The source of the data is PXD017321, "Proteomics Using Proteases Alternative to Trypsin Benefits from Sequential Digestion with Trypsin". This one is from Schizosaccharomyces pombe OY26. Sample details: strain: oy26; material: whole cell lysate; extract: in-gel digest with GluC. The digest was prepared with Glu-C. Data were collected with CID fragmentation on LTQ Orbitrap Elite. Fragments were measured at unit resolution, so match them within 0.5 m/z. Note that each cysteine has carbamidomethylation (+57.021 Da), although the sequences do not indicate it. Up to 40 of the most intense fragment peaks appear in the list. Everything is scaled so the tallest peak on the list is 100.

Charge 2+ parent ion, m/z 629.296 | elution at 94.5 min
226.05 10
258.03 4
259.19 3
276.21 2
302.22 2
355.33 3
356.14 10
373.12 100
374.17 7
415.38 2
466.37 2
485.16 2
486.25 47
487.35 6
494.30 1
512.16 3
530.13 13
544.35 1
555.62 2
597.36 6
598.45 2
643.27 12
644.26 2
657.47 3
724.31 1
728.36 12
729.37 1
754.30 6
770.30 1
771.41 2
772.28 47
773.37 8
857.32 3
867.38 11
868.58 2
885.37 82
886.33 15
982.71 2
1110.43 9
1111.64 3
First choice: IDN[+0.9840]GEIEIPQE (0.90)
Elemental formula: C53H84N12O23 | Calculated mass: 1256.5772 Da | Cleavages seen: 5 of 10 | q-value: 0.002 | Taxon: Schizosaccharomyces pombe | Precursor neutral mass: 1256.577 Da
Labelled peaks: {"y2-H2O+": 258.03, "y3-NH3+": 356.14, "y3+": 373.12, "y3+ M+1": 374.17, "y4+": 486.25, "y4+ M+1": 487.35, "b5-H2O+": 512.16, "b5+": 530.13, "y5-H2O+": 597.36, "y5-H2O+ M+1": 598.45, "b6+": 643.27, "b6+ M+1": 644.26, "y6+": 728.36, "y6+ M+1": 729.37, "b7-H2O+": 754.30, "b7+": 772.28, "b7+ M+1": 773.37, "b8-H2O+": 867.38, "b8+": 885.37, "b8+ M+1": 886.33, "b10+": 1110.43}